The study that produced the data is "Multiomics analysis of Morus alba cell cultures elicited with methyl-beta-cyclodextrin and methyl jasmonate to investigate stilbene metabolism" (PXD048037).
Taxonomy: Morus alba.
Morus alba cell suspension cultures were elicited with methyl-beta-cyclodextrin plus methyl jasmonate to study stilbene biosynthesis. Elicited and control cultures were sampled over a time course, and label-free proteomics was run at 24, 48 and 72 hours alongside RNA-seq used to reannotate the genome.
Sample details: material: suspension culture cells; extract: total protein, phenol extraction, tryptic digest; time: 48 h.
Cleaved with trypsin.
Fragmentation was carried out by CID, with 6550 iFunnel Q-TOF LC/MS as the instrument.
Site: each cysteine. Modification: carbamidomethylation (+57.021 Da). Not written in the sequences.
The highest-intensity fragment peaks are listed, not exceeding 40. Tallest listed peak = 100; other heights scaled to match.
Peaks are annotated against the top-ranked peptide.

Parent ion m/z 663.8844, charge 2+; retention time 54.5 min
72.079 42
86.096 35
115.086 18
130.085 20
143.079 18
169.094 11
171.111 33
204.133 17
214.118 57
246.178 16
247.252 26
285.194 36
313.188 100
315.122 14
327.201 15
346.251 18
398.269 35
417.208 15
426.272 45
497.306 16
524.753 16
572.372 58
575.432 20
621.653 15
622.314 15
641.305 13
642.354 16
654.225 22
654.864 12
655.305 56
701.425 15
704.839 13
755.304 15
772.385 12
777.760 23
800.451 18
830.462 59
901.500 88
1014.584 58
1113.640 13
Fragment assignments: 72.079 immonium V; 86.096 immonium L/I; 115.086 a2; 130.085 y1-NH3; 143.079 b2; 171.111 int(AV); 214.118 b3; 246.178 y2; 285.194 a4; 313.188 b4; 327.201 int(GGLV); 426.272 b5; 497.306 b6; 572.372 y6; 701.425 y7; 830.462 y8; 901.500 y9; 1014.584 y10; 1113.640 y11
Candidate sequences:
* AAAVLAEEGGLVVK (confident)
Modified residues: none
Chemical formula: C59H103N15O19
Monoisotopic mass: 1325.7555 Da
Cleavages seen: 8 of 13
Observed mass: 1325.754 Da
Order taken from the database: G9-V12, V13-K14